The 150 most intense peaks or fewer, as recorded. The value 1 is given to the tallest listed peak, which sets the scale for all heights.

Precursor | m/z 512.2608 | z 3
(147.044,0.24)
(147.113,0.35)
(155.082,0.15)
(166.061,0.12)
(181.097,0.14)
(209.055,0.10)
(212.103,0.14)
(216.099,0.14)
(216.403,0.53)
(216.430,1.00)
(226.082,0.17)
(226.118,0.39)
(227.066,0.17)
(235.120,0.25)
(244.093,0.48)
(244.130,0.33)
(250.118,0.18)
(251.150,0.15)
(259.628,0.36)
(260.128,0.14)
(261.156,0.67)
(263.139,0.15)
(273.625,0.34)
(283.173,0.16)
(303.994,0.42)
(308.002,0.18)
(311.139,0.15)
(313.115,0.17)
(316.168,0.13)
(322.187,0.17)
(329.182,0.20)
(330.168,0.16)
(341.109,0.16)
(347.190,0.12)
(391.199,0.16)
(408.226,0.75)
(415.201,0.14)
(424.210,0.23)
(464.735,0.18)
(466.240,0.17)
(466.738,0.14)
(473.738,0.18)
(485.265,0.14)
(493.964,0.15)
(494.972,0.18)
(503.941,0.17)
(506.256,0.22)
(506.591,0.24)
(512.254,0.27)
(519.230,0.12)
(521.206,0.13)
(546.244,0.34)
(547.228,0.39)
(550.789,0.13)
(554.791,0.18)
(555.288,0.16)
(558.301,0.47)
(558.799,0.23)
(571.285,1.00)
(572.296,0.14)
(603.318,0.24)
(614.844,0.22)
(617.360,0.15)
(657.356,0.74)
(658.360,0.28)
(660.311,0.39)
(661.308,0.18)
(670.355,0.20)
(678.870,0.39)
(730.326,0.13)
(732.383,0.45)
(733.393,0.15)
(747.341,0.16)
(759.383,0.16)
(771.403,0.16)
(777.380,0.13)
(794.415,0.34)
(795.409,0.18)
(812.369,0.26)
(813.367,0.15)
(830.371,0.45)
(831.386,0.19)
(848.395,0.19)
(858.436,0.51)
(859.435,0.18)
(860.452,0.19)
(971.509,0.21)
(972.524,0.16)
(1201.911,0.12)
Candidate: QSNPHISTVYFNK (almost certain)
Modifications: none | Chemical formula: C69H103N19O21 | Share of listed intensity explained: 36% | Backbone bonds with an ion: 11 of 12 | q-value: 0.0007 | Precursor neutral mass: 1533.761 Da | Order taken from the database: Q1-S2
Annotated peaks:
147.113	y1
216.099	b2
244.130	y2-NH3
261.156	y2
273.625	b5-H2O++
313.115	b3-NH3
330.168	b6-H2O++
391.199	y3-NH3
408.226	y3
424.210	b8-H2O++
473.738	b9-H2O++
506.256	precursor-H2O+++
506.591	precursor-H2O+++ iso1
546.244	b5-H2O
547.228	b5-NH3
554.791	y9++
555.288	y9++ iso1
571.285	y4
603.318	y10++
660.311	b6-NH3
670.355	y5
747.341	b7-NH3
771.403	y6
848.395	b8-NH3
858.436	y7
859.435	y7 iso1
971.509	y8

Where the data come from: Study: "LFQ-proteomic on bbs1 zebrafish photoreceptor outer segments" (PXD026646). Species: Danio rerio. Sample conditions: material: photoreceptor outer segments (retina); genotype: wild type sibling; time: adult, 5 months; extract: sucrose gradient enriched outer segments. Digestion was done with trypsin. The spectra come from Q Exactive HF, and fragmentation was by HCD.